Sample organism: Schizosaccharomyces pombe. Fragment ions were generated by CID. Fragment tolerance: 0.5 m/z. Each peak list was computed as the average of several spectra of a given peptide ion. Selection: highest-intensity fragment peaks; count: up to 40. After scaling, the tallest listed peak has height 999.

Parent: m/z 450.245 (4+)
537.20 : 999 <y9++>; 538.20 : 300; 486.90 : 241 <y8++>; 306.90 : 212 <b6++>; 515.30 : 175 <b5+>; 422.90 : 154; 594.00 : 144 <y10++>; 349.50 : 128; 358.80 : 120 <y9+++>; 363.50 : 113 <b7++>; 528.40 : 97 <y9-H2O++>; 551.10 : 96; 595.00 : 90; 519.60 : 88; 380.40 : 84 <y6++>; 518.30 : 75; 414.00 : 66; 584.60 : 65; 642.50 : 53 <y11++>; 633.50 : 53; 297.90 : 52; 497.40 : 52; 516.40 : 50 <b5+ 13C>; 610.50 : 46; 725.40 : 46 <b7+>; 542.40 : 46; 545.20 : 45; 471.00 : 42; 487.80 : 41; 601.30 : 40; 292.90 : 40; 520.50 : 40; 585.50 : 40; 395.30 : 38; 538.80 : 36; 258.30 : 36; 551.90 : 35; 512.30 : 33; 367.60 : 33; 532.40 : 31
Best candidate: ARAESPITNVEAVRER [0.99]
Formula: C74H128N26O26
Bond coverage: 5 of 15
Protein: Probable 5-methyltetrahydropteroyltriglutamate--homocysteine methyltransferase (met26, Q9UT19)
Protein positions: 391-406